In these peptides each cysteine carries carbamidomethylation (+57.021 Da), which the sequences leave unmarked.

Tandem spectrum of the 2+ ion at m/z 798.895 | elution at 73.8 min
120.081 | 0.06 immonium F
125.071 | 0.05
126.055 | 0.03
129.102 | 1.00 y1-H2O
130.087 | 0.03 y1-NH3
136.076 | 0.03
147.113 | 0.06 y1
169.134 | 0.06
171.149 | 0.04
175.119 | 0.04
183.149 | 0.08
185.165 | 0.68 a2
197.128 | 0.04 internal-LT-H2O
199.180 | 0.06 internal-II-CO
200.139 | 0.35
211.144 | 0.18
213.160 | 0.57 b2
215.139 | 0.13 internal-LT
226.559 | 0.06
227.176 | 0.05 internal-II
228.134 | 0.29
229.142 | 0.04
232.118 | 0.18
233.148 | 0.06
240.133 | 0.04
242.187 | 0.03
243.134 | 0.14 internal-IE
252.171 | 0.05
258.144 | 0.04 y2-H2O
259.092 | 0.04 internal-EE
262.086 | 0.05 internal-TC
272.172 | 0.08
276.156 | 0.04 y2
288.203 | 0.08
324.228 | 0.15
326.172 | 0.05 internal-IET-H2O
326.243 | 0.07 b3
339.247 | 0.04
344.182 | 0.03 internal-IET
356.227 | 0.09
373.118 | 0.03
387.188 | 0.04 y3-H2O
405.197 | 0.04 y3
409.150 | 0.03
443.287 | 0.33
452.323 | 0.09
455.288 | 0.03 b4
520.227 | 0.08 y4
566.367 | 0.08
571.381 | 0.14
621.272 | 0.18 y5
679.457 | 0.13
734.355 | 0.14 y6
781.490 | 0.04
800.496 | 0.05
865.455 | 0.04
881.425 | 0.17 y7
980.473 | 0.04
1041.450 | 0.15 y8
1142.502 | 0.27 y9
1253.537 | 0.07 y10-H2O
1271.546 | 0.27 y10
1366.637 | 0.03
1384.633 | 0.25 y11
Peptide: VIIETCFLTDEEK, confident, 99%
Monoisotopic mass: 1595.7753 Da | Cleavages seen: 11 of 12 | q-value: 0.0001 | Source protein: Deoxyribose-phosphate aldolase (deoC, H9U9N2) | Location: 151-163 | Taxon: Fervidobacterium pennivorans | Stretches of unproven order: V1-I2

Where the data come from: The sample is from Fervidobacterium pennivorans DSM 9078. Experimental condition: strain: DSM 9078; genome: CP003260. The peptides come from proteins digested with trypsin. Note that the instrument was Orbitrap Exploris 480.